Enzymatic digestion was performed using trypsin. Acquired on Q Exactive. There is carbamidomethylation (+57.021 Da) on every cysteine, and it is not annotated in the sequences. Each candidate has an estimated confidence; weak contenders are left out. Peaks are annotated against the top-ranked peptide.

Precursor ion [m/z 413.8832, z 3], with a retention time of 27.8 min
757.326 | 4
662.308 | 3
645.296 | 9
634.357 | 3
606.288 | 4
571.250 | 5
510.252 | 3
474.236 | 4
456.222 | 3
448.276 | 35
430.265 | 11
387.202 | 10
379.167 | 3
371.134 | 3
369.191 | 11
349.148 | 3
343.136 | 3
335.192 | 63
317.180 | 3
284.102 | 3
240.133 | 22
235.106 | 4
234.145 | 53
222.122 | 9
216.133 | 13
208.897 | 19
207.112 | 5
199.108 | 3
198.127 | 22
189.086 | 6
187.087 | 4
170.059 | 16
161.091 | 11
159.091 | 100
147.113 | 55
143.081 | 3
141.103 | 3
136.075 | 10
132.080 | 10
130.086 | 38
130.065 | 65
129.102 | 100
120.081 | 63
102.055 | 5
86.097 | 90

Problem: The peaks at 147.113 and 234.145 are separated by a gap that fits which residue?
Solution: gap=87.032; residue=serine (S); residue mass=87.032

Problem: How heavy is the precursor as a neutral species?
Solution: 1238.628 Da, found by subtracting 1.00728 from the m/z and multiplying the difference by 3.

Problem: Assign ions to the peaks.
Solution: 147.113 y1; 234.145 y2; 335.192 y3; 448.276 y4; 634.357 y5; 606.288 b5; 129.102 y1-H2O; 130.086 y1-NH3; 216.133 y2-H2O; 317.180 y3-H2O; 430.265 y4-H2O; 240.133 b2-H2O; 387.202 b3-H2O; 474.236 b4-H2O; 102.055 a1; 161.091 internal TS-CO; 189.086 internal TS; 207.112 internal FS-CO; 235.106 internal FS; 349.148 internal FSN; 86.097 immonium L/I; 120.081 immonium F; 159.091 immonium W

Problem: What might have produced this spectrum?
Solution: {"EKFSNWLTSK": "high"}

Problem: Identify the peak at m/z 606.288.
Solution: It is b5 at m/z 606.288: the first 5 residues (EKFSN), charge 1+.

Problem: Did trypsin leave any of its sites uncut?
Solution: Missed after K2; count 1.

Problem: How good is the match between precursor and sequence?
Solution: The theoretical m/z is 413.8838, which gives an error of -1.4 ppm.

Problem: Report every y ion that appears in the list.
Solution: y1, y2, y3, y4 and y5.